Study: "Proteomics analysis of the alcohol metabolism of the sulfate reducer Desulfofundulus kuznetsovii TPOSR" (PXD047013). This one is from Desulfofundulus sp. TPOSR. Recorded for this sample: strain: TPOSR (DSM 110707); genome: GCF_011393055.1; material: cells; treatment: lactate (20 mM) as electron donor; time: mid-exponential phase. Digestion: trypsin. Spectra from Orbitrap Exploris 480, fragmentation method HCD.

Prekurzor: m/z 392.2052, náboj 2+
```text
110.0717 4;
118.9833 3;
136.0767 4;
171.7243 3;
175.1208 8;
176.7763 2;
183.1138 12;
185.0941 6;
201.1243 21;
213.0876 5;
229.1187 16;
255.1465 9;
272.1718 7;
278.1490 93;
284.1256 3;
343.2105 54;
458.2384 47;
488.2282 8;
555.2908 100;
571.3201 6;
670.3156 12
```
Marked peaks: y1 175.1208 | y2 272.1718 | y3 343.2105 | y4 458.2384 | y5 555.2908 | y5(2+) 278.1490 | y6 670.3156 | b2 229.1187 | y2-17 255.1465 | a2 201.1243 | internal-DP-28 185.0941 | internal-DP 213.0876 | internal-PDA 284.1256
Shortlist:
1. IDPDAPR, 99%
Modifications: none | Formula: C33H54N10O12 | Error: +4.6 ppm | Matched intensity: 90% | Bond coverage: 6 of 6 | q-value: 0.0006 | From protein: Probable membrane transporter protein (SAMN02745219_00146, A0A1M6AHI6) | Position in protein: 69-75 | Neutral mass: 782.396 Da | Termini: one end was not made by the enzyme